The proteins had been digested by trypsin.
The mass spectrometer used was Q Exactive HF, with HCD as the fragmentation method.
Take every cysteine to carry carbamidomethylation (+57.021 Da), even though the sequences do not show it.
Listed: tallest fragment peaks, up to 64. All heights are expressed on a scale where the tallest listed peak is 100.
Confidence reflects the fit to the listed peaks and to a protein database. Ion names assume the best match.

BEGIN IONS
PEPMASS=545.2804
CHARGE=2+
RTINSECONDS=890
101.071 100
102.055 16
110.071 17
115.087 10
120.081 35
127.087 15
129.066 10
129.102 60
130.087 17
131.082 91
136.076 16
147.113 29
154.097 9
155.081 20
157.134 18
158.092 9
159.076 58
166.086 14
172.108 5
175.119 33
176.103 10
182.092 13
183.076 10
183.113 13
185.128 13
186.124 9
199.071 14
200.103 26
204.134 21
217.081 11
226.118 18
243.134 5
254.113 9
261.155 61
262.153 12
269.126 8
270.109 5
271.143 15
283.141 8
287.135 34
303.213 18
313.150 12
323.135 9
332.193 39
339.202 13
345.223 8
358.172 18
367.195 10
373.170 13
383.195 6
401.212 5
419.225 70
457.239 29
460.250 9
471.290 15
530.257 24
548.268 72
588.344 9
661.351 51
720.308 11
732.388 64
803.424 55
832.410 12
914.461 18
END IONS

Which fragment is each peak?
- 147.113: y1 +K
- 204.134: y2 +G
- 261.155: y3 +G
- 332.193: y4 +A
- 419.225: y5 +S
- 548.268: y6 +E
- 661.351: y7 +I
- 732.388: y8 +A
- 803.424: y9 +A
- 159.076: b2 +SA
- 287.135: b3 +Q
- 358.172: b4 +A
- 129.102: y1-H2O
- 130.087: y1-NH3
- 186.124: y2-H2O
- 401.212: y5-H2O
- 530.257: y6-H2O
- 914.461: y10-NH3
- 457.239: y10-H2O 2+
- 269.126: b3-H2O
- 270.109: b3-NH3
- 131.082: a2
- 129.066: internal AG
- 157.134: internal AI-CO
- 172.108: internal AQ-CO
- 185.128: internal AI
- 199.071: internal ES-H2O
- 200.103: internal AQ
- 217.081: internal ES
- 243.134: internal IE
- 271.143: internal AQA
- 101.071: imm. Q
- 102.055: imm. E

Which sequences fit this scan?
SAQAAIESAGGK [0.99]

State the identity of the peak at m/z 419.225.
m/z 419.225: y5, the last 5 residues (SAGGK), charge 1+.

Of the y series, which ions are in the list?
y1, y2, y3, y4, y5, y6, y7, y8 and y9.

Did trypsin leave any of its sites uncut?
It has none.

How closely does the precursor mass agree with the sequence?
The calculated m/z comes out at 545.2804, for an error of 0.0 ppm.